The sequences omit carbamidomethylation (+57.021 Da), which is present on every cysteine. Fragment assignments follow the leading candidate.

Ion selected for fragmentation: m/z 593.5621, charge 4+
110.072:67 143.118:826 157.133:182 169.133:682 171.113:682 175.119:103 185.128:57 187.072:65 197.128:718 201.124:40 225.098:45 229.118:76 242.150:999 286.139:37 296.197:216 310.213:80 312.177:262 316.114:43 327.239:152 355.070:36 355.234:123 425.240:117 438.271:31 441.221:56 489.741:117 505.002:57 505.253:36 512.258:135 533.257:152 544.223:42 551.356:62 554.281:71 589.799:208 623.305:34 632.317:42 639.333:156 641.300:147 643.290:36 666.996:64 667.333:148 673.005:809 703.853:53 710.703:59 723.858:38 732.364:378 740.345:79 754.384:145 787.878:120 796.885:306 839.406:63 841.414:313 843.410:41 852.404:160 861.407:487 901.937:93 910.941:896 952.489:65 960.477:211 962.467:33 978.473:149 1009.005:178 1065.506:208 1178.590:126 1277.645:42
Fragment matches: y1+ at 175.12; y2+ at 312.18; y3+ at 441.22; y4+ at 512.26; y5+ at 641.30; y6+ at 754.38; y7+ at 841.41; y8+ at 978.47; y8++ at 489.74; y9+ at 1065.51; y9++ at 533.26; y10+ at 1178.59; y10++ at 589.80; y11++ at 639.33; y12++ at 703.85; y13++ at 732.36; y14++ at 796.89; y15++ at 861.41; y16++ at 910.94; y17++ at 960.48; y18++ at 1009.01; y18+++ at 673.01; y19+++ at 710.70; b2+ at 171.11; b3+ at 242.15; b4+ at 355.23; b6+ at 551.36; y13-NH3++ at 723.86; y14-H2O++ at 787.88; y15-H2O++ at 852.40; y16-H2O++ at 901.94; a2+ at 143.12; a4+ at 327.24; internal-LA-CO at 157.13; internal-PV-CO at 169.13; internal-LA at 185.13; internal-EG at 187.07; internal-PV at 197.13; internal-LS at 201.12; internal-SH at 225.10; internal-VE at 229.12; internal-GEV at 286.14; internal-PVV at 296.20; internal-LPV at 310.21; internal-EEG at 316.11; internal-PVVE at 425.24; internal-PVVEE at 554.28; imm(H) at 110.07
Best match: GLALPVVEEGEVLSHSLEAEHR, 0.99
PTMs: none; Molecular formula: C103H167N29O35; Theoretical neutral mass: 2370.2179 Da; Precursor error: +0.6 ppm; Intensity explained: 93%; Bonds covered: 20 of 21; Protein's organism: Homo sapiens; Observed mass: 2370.219 Da; Residues whose order the peaks leave open: G1-L2

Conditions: organism=Homo sapiens. The technique used to fragment the peptides was HCD.